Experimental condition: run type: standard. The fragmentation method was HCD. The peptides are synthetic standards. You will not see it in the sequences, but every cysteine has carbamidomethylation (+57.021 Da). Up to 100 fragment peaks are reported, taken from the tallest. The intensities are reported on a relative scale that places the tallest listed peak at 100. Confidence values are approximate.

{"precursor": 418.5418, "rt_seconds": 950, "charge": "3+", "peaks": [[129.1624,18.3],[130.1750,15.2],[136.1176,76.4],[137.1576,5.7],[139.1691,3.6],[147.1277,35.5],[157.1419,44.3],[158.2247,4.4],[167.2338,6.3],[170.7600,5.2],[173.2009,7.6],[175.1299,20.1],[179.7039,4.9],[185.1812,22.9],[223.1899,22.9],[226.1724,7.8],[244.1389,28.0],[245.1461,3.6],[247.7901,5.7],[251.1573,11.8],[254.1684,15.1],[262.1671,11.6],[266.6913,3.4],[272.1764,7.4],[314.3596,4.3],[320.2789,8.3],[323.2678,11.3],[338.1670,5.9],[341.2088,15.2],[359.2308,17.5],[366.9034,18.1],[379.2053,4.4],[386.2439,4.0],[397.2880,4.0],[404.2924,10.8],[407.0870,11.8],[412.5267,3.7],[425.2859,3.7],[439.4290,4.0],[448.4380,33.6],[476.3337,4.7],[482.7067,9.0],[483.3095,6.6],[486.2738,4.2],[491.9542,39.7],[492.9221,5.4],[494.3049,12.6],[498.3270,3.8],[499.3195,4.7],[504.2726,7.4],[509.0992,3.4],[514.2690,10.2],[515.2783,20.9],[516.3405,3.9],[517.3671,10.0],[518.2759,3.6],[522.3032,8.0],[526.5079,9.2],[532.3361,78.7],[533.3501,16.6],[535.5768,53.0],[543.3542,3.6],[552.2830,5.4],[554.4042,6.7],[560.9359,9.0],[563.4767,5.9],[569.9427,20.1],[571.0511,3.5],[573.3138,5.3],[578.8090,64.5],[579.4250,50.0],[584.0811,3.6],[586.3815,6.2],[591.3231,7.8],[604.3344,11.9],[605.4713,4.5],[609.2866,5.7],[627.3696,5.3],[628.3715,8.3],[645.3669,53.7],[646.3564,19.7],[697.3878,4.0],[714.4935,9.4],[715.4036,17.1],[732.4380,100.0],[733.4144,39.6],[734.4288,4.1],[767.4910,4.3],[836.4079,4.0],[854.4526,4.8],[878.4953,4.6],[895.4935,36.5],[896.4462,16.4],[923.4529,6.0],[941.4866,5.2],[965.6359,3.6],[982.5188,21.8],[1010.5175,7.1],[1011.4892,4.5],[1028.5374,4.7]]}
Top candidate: PSSSYSLNRDK (confidence 60%)
Observed mass: 1252.604 Da
Fragment matches: {"645.37": "y5", "514.27": "y4-H2O", "627.37": "y5-H2O"}